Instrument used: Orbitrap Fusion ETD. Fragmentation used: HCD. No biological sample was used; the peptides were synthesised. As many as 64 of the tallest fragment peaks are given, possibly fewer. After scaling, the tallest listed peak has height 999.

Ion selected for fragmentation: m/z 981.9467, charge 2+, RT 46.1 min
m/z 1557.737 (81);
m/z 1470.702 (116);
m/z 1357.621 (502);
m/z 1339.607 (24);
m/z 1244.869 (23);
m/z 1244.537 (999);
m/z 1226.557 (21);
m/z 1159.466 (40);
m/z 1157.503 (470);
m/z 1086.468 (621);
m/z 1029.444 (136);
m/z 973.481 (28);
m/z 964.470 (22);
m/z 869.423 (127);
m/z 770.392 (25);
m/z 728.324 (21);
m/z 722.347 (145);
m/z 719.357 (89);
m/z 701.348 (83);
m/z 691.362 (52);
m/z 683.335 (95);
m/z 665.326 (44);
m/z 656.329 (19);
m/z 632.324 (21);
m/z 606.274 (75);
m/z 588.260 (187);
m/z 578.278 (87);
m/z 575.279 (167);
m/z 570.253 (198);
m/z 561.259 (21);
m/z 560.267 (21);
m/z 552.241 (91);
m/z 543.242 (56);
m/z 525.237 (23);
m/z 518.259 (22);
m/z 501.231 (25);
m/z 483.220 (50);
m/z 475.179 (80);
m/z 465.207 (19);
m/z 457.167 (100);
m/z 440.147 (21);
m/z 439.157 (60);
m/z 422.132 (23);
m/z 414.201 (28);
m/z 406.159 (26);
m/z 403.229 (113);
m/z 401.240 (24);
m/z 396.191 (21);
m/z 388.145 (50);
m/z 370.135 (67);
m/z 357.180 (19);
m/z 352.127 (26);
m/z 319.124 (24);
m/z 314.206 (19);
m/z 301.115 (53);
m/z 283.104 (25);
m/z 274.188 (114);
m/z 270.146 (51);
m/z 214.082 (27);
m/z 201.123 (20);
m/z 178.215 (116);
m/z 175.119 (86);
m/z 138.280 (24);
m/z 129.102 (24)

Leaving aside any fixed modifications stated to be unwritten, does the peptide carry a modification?
Yes, namely carbamidomethylation on C12.

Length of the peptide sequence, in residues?
Residues: 19.

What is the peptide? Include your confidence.
SGSSSSLLSAGC[+57.0215]FFGDEVR
Confidence in the match: 99%
Could also be: none

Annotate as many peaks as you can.
y_1 175.119, y_2 274.188, y_3 403.229, y_4 518.259, y_5 575.279, y_6 722.347, y_7 869.423, y_8 1029.444, y_9 1086.468, y_10 1157.503, y_11 1244.537, y_12 1357.621, y_13 1470.702, y_14 1557.737, b_4 319.124, b_5 406.159, b_7 606.274, b_8 719.357, y_4-NH3 501.231, y_10-H2O(2+) 570.253, y_12-H2O 1339.607, b_3-H2O 214.082, b_4-H2O 301.115, b_5-H2O 388.145, b_6-H2O 475.179, b_7-H2O 588.260, b_8-H2O 701.348, a_7 578.278, a_8 691.362, int. SL 201.123, int. SLL 314.206, int. SSLL 401.240

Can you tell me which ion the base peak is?
The ion y_11 accounts for m/z 1244.537: the last 11 residues (SAGCFFGDEVR), charge 1+.

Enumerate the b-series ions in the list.
b4, b5, b7 and b8.